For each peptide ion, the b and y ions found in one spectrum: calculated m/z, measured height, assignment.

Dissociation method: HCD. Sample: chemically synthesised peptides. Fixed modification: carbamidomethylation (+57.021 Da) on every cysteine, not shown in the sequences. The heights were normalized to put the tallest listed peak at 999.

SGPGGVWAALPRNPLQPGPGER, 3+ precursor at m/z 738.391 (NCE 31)
175.119 108 y1
242.114 25 b3
299.135 33 b4
356.156 53 b5
427.230 72 y8++
455.225 85 b6
458.236 16 y4
612.310 85 y6
641.304 21 b7
659.355 189 y12++
712.341 32 b8
715.897 107 y13++
740.369 41 y7
751.415 284 y14++
786.934 456 y15++
879.974 999 y16++
896.462 28 b10
929.508 159 y17++
950.505 39 y9
958.018 169 y18++
986.529 200 y19++
1035.056 49 y20++
1064.548 26 y10

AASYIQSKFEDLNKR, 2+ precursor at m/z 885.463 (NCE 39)
143.081 430 b2
175.119 582 y1
230.114 768 b3
303.214 157 y2
393.177 174 b4
417.257 99 y3
461.243 43 y7++
506.261 39 b5
525.291 20 y8++
530.341 999 y4
568.807 24 y9++
632.836 14 y10++
645.368 304 y5
689.378 14 y11++
721.352 13 b7
774.410 228 y6
921.479 538 y7
996.515 13 b9
1049.574 257 y8
1136.606 542 y9
1264.664 361 y10
1377.749 143 y11
1540.812 17 y12
1627.844 19 y13

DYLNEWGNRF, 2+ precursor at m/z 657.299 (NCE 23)
166.086 54 y1
279.098 760 b2
322.187 72 y2
392.182 283 b3
436.230 101 y3
461.712 46 y7++
493.252 659 y4
506.225 122 b4
518.254 362 y8++
574.760 149 b9++
599.786 46 y9++
635.267 321 b5
679.331 762 y5
808.374 409 y6
821.346 112 b6
878.368 18 b7
922.417 999 y7
1035.501 410 y8
1148.512 44 b9

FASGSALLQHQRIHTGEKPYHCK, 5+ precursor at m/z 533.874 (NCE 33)
147.113 358 y1
219.113 619 b2
307.143 999 y2
352.663 212 y5++
416.710 49 y6++
444.202 516 y3
560.266 174 y9++
597.634 257 y14+++
607.266 110 y4
634.320 223 b7
640.320 293 y15+++
678.015 499 y16+++
704.318 779 y5
715.709 407 y17+++
739.388 284 y18+++
763.388 264 y12++
768.399 245 y19+++
787.406 291 y20+++
827.418 242 y13++
832.413 177 y6
895.947 551 y14++
959.976 231 y15++
1016.518 145 y16++

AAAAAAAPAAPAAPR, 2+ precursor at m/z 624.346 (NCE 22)
143.081 13 b2
175.119 6 y1
214.119 71 b3
272.172 36 y2
285.156 168 b4
343.209 4 y3
356.193 260 b5
375.716 23 y8++
411.235 10 y9++
414.246 2 y4
427.230 483 b6
482.272 7 y11++
498.267 597 b7
511.299 97 y5
517.791 15 y12++
553.309 7 y13++
582.336 18 y6
595.320 14 b8
653.373 21 y7
666.357 17 b9
737.394 35 b10
750.426 999 y8
821.463 217 y9
892.500 154 y10
963.537 66 y11
976.521 7 b13
1034.574 9 y12

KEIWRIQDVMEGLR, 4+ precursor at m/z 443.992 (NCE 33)
175.119 999 y1
258.145 99 b2
288.203 294 y2
345.224 807 y3
357.208 90 b5++
371.229 49 b3
413.750 86 b6++
474.267 937 y4
477.780 64 b7++
530.776 31 y9++
535.293 872 b8++
584.827 116 b9++
605.308 409 y5
713.409 55 b5

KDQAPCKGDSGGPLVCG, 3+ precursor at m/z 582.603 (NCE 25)
236.070 577 y2
244.129 11 b2
335.138 52 y3
372.188 13 b3
443.216 103 b8++
443.225 103 b4
500.729 3 b9++
540.278 5 b5
544.245 3 b10++
545.275 4 y5
601.267 83 b12++
649.793 18 b13++
700.308 14 b6
706.335 473 b14++
755.870 999 b15++
828.403 6 b7
835.885 4 b16++
1000.452 8 b9

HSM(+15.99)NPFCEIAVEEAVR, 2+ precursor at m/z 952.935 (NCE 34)
175.119 307 y1
225.098 515 b2
474.267 141 y4
486.177 116 b4
603.310 99 y5
710.350 128 y12++
773.415 314 y7
886.499 315 y8
1015.542 139 y9
1175.573 287 y10
1322.641 100 y11
1419.694 999 y12
1533.737 307 y13

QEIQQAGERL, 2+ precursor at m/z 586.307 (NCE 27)
132.102 21 y1
258.108 498 b2
288.203 127 y2
371.193 226 b3
401.214 112 y7++
417.246 78 y3
457.756 89 y8++
474.267 678 y4
499.251 90 b4
520.760 184 b9++
545.304 815 y5
673.363 999 y6
801.421 939 y7
914.505 831 y8
1043.548 131 y9

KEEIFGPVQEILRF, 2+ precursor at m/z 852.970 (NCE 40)
166.086 24 y1
258.145 245 b2
322.187 113 y2
387.187 346 b3
435.271 109 y3
500.271 93 b4
501.293 21 y8++
548.355 208 y4
647.340 35 b5
677.398 99 y5
704.361 29 b6
770.430 14 b13++
805.457 128 y6
900.483 24 b8
904.525 41 y7
1001.578 347 y8
1058.599 999 y9
1205.668 687 y10
1318.752 135 y11
1447.794 45 y12

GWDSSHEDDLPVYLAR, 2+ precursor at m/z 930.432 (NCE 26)
175.119 119 y1
246.156 179 y2
359.240 138 y3
522.303 160 y4
664.336 625 y11++
670.258 443 b6
707.852 212 y12++
718.425 825 y6
751.368 779 y13++
799.301 349 b7
808.881 433 y14++
831.509 999 y7
901.921 110 y15++
946.536 347 y8
1029.354 618 b9
1061.563 702 y9
1142.438 798 b10
1190.605 743 y10
1327.664 165 y11
1338.560 122 b12

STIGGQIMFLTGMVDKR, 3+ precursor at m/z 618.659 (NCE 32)
152.111 15 y2++
175.119 225 y1
189.087 667 b2
259.158 8 y4++
302.171 22 b3
303.214 999 y2
324.679 16 y5++
353.189 47 y6++
359.193 50 b4
403.713 81 y7++
416.214 7 b5
418.241 123 y3
460.255 58 y8++
517.309 120 y4
533.789 130 y9++
544.273 23 b6
599.310 218 y10++
648.350 110 y5
655.852 168 y11++
657.357 38 b7
705.371 551 y6
719.881 32 y12++
748.392 229 y13++
776.902 980 y14++
788.397 25 b8
806.419 781 y7
833.444 324 y15++
919.503 483 y8
935.466 11 b9
1048.550 18 b10
1066.571 587 y9
1197.612 473 y10
1310.696 95 y11